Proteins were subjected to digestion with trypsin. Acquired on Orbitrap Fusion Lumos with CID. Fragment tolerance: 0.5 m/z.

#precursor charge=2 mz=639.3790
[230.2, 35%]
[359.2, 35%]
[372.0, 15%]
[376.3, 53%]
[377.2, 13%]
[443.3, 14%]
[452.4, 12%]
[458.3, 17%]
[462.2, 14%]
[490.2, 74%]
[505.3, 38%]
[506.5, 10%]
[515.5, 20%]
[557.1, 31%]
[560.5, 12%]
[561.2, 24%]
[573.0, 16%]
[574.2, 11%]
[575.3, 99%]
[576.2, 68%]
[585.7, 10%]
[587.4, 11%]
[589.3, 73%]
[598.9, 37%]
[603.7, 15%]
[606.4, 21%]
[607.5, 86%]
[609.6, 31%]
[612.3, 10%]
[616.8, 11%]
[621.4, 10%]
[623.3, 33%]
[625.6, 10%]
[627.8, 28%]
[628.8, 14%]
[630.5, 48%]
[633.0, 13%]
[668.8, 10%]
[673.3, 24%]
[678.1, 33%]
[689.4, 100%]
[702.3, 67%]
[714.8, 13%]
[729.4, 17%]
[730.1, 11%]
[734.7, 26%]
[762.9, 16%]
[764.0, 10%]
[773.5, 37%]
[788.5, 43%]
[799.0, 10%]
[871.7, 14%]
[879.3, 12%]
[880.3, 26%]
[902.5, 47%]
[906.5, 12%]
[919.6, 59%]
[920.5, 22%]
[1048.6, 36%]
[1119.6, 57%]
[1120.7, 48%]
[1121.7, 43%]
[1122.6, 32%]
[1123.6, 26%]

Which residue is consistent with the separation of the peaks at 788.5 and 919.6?
The separation is 131.1, consistent with methionine (M) at residue mass 131.0.

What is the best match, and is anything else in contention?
{"[+229.1629]-EMVLAEK[+229.1629]": 0.99}

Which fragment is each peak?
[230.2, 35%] none
[359.2, 35%] b1
[372.0, 15%] none
[376.3, 53%] y1
[377.2, 13%] y1 iso1
[443.3, 14%] none
[452.4, 12%] none
[458.3, 17%] none
[462.2, 14%] a2
[490.2, 74%] b2
[505.3, 38%] y2
[506.5, 10%] none
[515.5, 20%] none
[557.1, 31%] none
[560.5, 12%] none
[561.2, 24%] a3
[573.0, 16%] none
[574.2, 11%] none
[575.3, 99%] none
[576.2, 68%] none
[585.7, 10%] none
[587.4, 11%] none
[589.3, 73%] b3
[598.9, 37%] none
[603.7, 15%] none
[606.4, 21%] none
[607.5, 86%] none
[609.6, 31%] none
[612.3, 10%] none
[616.8, 11%] none
[621.4, 10%] none
[623.3, 33%] none
[625.6, 10%] none
[627.8, 28%] none
[628.8, 14%] none
[630.5, 48%] p-H2O++
[633.0, 13%] none
[668.8, 10%] none
[673.3, 24%] none
[678.1, 33%] none
[689.4, 100%] y4
[702.3, 67%] b4
[714.8, 13%] none
[729.4, 17%] none
[730.1, 11%] none
[734.7, 26%] none
[762.9, 16%] none
[764.0, 10%] none
[773.5, 37%] b5
[788.5, 43%] y5
[799.0, 10%] none
[871.7, 14%] none
[879.3, 12%] none
[880.3, 26%] none
[902.5, 47%] b6
[906.5, 12%] none
[919.6, 59%] y6
[920.5, 22%] y6 iso1
[1048.6, 36%] none
[1119.6, 57%] none
[1120.7, 48%] none
[1121.7, 43%] none
[1122.6, 32%] none
[1123.6, 26%] none

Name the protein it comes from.
Dolichyl-diphosphooligosaccharide--protein glycosyltransferase subunit MAGT1 (rCG_38031, A6IV36), residues 67 to 73; it is shared, with other genes numbering 1.

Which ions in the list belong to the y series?
y1, y2, y4, y5 and y6.

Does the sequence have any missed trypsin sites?
No missed cleavages.